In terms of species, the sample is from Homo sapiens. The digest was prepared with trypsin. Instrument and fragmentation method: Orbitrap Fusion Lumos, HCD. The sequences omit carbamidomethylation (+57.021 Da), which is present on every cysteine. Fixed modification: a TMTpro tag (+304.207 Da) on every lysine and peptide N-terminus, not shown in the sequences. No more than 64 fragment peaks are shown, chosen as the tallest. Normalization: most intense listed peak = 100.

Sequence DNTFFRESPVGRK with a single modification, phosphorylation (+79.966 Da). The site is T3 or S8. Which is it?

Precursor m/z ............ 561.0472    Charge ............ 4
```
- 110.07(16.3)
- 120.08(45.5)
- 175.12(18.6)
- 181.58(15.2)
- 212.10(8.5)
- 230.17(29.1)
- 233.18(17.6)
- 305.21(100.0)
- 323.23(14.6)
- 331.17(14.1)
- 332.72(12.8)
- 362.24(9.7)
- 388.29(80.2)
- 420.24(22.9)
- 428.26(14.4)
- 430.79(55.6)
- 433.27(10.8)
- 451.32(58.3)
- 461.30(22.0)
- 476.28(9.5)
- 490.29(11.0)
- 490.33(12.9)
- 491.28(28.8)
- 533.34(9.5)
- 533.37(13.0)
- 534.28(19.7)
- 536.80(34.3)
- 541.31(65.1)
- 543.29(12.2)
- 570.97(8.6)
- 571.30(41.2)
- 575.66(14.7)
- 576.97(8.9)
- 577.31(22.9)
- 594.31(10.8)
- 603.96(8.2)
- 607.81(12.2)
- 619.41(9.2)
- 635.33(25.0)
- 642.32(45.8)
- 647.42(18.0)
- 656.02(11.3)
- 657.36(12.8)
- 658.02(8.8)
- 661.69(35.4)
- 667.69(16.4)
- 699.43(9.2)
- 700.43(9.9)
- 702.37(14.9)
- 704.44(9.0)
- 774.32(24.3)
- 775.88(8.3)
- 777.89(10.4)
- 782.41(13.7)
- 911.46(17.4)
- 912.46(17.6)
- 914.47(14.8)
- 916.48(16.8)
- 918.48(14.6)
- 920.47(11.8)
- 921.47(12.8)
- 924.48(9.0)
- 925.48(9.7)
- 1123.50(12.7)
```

When tested against b7++ at 607.81, b3 at 635.33 and b4 at 782.41, the placement at S8 holds and the placement at T3 does not. Localized to S8: DNTFFRES(+79.97)PVGRK.

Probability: 0.99
Fragment ions:
| m/z | ion |
|---|---|
| 120.08 | immonium F |
| 305.21 | cleaved tag |
| 332.72 | y3++ |
| 420.24 | b1 |
| 430.79 | y5++ |
| 451.32 | y1 |
| 534.28 | b2 |
| 543.29 | b6++ |
| 607.81 | b7++ |
| 635.33 | b3 |
| 642.32 | b8-H3PO4++ |
| 647.42 | y3-NH3 |
| 782.41 | b4 |
| 911.46 | y12++ |